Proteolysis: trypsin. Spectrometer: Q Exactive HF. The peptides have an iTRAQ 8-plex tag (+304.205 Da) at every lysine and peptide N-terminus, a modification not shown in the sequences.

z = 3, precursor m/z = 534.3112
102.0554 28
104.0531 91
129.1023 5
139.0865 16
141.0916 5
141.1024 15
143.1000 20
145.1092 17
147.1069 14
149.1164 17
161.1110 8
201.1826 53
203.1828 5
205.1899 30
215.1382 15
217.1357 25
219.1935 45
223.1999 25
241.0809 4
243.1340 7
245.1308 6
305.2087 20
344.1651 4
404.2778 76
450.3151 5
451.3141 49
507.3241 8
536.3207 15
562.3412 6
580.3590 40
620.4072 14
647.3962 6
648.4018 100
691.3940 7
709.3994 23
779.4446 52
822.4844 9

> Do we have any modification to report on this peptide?
None to report.

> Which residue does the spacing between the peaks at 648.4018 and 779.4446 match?
Here the gap is 131.0428, a match for methionine (M) with its residue mass of 131.0405.

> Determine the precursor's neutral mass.
Subtract 1.00728 from the m/z and multiply the result by 3: 1599.912 Da.

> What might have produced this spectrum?
VMIMLEEK (99%)

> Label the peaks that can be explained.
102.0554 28 immonium E
104.0531 91 immonium M
129.1023 5 ?
139.0865 16 ?
141.0916 5 ?
141.1024 15 ?
143.1000 20 ?
145.1092 17 ?
147.1069 14 ?
149.1164 17 ?
161.1110 8 ?
201.1826 53 ?
203.1828 5 ?
205.1899 30 ?
215.1382 15 int. LE-28
217.1357 25 int. MI-28
219.1935 45 ?
223.1999 25 ?
241.0809 4 ?
243.1340 7 int. LE
245.1308 6 int. MI
305.2087 20 cleaved tag
344.1651 4 ?
404.2778 76 b1
450.3151 5 ?
451.3141 49 y1
507.3241 8 a2
536.3207 15 ?
562.3412 6 y2-18
580.3590 40 y2
620.4072 14 a3
647.3962 6 ?
648.4018 100 b3
691.3940 7 y3-18
709.3994 23 y3
779.4446 52 b4
822.4844 9 y4

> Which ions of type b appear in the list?
b1, b3 and b4.